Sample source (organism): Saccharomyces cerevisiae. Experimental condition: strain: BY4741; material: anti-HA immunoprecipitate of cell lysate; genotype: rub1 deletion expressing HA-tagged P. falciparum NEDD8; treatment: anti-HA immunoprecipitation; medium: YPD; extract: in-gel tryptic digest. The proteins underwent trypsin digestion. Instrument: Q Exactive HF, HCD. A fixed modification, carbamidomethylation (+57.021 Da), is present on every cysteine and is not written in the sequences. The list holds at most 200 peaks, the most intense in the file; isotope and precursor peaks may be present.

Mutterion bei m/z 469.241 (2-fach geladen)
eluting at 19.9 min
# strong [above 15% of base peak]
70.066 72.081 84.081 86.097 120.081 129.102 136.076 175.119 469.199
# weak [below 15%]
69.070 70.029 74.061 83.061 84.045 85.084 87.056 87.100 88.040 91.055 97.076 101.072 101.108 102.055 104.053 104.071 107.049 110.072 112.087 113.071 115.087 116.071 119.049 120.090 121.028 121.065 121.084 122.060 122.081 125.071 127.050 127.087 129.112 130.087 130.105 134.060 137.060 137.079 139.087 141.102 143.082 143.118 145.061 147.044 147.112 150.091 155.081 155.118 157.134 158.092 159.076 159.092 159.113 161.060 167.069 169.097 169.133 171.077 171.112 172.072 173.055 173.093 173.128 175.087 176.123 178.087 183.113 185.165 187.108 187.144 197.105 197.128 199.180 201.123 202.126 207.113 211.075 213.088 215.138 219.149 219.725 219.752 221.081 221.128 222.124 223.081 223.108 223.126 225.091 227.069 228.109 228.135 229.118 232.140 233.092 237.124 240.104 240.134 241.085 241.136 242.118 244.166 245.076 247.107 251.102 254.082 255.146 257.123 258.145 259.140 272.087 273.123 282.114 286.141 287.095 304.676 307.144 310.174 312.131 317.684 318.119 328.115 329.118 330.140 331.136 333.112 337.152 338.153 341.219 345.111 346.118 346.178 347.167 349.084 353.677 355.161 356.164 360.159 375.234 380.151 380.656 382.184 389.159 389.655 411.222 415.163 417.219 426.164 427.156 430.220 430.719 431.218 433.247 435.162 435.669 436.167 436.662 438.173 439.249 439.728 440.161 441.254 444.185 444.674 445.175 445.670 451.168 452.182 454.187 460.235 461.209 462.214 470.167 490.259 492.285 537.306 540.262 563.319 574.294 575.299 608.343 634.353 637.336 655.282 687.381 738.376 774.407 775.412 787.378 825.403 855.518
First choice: YSLLNGDR
Confidence in the match: 99%
Competing matches: none in contention
PTMs: none; Calculated monoisotopic mass: 936.4665 Da; Intensity explained: 33%; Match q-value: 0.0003; Protein: Coatomer subunit alpha (COP1, P53622); Location: 555-562; Organism: Saccharomyces cerevisiae; Measured neutral mass: 936.467 Da; Order taken from the database: G6-D7
Annotated peaks: 86.097 -> imm(L/I), 136.076 -> imm(Y), 175.119 -> y1+, 574.294 -> y5+, 223.108 -> a2+, 774.407 -> y7+, 461.209 -> y4+, 687.381 -> y6+, 112.087 -> imm(R-NH3), 158.092 -> y1-NH3+, 87.056 -> imm(N), 444.185 -> y4-NH3+, 341.219 -> internal LLN, 87.100 -> imm(L/I) 13C, 330.140 -> y3-NH3+, 233.092 -> b2-H2O+, 273.123 -> y2-NH3+, 347.167 -> y3+, 137.079 -> imm(Y) 13C, 251.102 -> b2+, 460.235 -> parent-H2O++, 575.299 -> y5+ 13C, 88.040 -> imm(D), 346.178 -> b3-H2O+, 775.412 -> y7+ 13C, 462.214 -> y4+ 13C, 129.112 -> imm(R), 176.123 -> y1+ 13C